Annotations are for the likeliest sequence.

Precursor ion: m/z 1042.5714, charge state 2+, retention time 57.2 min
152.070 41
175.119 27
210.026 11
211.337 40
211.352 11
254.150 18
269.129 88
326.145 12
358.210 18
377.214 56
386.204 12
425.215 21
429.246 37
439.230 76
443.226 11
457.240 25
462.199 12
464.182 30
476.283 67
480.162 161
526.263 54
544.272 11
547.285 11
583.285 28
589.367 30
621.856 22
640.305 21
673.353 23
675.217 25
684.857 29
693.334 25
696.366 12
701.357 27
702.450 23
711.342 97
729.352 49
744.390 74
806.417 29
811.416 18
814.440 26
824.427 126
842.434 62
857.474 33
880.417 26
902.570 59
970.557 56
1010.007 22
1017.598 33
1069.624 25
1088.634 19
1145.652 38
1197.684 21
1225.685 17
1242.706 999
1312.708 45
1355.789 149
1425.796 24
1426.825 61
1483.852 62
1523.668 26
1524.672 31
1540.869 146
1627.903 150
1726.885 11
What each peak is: 1242.71 y(12); 1627.90 y(17); 1355.79 y(13); 1540.87 y(16); 824.43 b(11)-H2O; 711.34 b(10)-H2O; 439.23 b(6)-H2O; 476.28 y(4); 1483.85 y(15); 842.43 b(11); 1426.83 y(14); 902.57 y(8); 377.21 y(3); 526.26 b(7)-H2O; 729.35 b(10); 1145.65 y(11); 429.25 a(6); 1017.60 y(9); 589.37 y(5); 583.29 b(8)-H2O; 175.12 y(1); 701.36 a(10); 814.44 a(11); 457.24 b(6); 702.45 y(6); 621.86 y(12)^2+; 640.31 b(9)-H2O; 1088.63 y(10); 1225.69 y(12)-NH3; 326.15 b(5)-H2O; 544.27 b(7)
Interpretation: GAGTGLSGGALPGADSLLIVTTR
Probability correct: 0.99
Lower-ranked matches: none
Mods: none
Theoretical neutral mass: 2083.1273 Da
Matched intensity: 72%
Bonds covered: 15 of 22
Neutral mass: 2083.128 Da
Order not shown by the fragments: G1-L6, S16-L17

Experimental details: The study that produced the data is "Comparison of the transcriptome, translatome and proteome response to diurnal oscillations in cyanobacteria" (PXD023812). Species sampled: Synechocystis sp. PCC 6803 substr. GT-I. Experimental condition: strain: PCC 6803 substrain GT-I; material: cells; medium: BG-11; setting: turbidostat photobioreactor, artificial day-night light regime, 7% CO2. The enzyme used for digestion was trypsin. The peptide ions were fragmented by HCD; the mass spectrometer was Q Exactive HF.